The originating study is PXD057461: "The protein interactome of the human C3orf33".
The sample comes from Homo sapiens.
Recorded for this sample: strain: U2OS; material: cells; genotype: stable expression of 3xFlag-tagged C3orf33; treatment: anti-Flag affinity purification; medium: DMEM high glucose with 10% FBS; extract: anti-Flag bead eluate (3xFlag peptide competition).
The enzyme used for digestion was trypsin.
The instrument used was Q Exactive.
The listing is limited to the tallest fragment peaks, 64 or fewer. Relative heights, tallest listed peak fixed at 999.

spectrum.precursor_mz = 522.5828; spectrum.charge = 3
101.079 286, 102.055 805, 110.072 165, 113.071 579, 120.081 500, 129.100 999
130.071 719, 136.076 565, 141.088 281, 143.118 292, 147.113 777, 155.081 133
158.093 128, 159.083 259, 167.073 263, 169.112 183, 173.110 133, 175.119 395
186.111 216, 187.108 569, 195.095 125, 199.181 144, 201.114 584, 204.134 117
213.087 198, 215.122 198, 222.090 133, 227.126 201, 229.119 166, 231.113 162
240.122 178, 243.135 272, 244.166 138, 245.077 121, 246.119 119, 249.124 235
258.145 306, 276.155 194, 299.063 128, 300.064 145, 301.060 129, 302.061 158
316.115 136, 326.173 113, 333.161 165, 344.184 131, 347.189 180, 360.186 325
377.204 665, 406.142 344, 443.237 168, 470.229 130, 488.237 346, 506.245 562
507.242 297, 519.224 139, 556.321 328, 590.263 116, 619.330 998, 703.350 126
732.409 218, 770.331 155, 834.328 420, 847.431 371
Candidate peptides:
  [+57.0215]-M[+15.9949]KGEAEDILETEK [weak]
  M[+15.9949]K[+57.0215]GEAEDILETEK [very weak]
  M[+15.9949]KGE[+57.0215]AEDILETEK [very weak]
These differ only in where the modification sits.
Interpreted peaks under the best match:
102.055  imm. E
147.113  y1
258.145  y2-H2O
276.155  y2
316.115  internal AED
326.173  internal LET-H2O
333.161  b2
344.184  internal LET
377.204  y3
488.237  y4-H2O
506.245  y4
519.224  b4
590.263  b5
619.330  y5
732.409  y6
770.331  b7-CH4SO
834.328  b7
847.431  y7